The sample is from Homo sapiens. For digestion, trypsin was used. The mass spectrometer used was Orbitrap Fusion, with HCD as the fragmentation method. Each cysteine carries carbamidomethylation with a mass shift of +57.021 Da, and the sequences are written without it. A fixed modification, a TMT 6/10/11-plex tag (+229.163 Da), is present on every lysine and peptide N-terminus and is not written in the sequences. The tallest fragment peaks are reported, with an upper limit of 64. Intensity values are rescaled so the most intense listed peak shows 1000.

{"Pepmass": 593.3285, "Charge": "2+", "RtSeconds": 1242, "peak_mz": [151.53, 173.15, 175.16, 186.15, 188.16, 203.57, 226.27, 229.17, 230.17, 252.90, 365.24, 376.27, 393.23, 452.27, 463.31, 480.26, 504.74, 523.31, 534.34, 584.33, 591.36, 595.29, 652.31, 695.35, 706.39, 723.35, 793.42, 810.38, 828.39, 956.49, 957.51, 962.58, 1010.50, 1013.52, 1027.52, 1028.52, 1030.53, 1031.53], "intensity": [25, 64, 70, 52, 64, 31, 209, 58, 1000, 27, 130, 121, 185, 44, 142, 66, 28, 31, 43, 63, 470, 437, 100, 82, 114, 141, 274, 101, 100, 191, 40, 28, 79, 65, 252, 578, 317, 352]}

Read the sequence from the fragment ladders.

The uncharged mass of the precursor at m/z 593.3285 (2+) is 1184.642 Da.

y series, C-terminal residue first, counted from water plus a proton (19.018):
y1 376.27: +357.25 = K(+229.16)
y2 463.31: +87.04 = S
y3 534.34: +71.03 = A
y4 591.36: +57.02 = G
y5 706.39: +115.03 = D
y6 793.42: +87.03 = S
The gap from the last y ion to the whole peptide (MH+) is 392.23, which corresponds to Y with the terminal +229.16

Take a proton (1.007) as the start and read the b series from the N-terminus:
b1 393.23: +392.22 = Y with the terminal +229.16
b2 480.26: +87.03 = S
b3 595.29: +115.03 = D
b4 652.31: +57.02 = G
b5 723.35: +71.04 = A
b6 810.38: +87.03 = S
(MH+ - H2O) less the final b ion: 357.26 = K(+229.16)

The peptide assignment is YSDGASK, for which the calculated mass is 1184.644 Da.

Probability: 99%
Peak annotations:
* 230.17 = whole tag
* 365.24 = a1
* 376.27 = y1
* 393.23 = b1
* 452.27 = a2
* 463.31 = y2
* 480.26 = b2
* 534.34 = y3
* 584.33 = p-H2O^2
* 591.36 = y4
* 595.29 = b3
* 652.31 = b4
* 695.35 = a5
* 706.39 = y5
* 723.35 = b5
* 793.42 = y6
* 810.38 = b6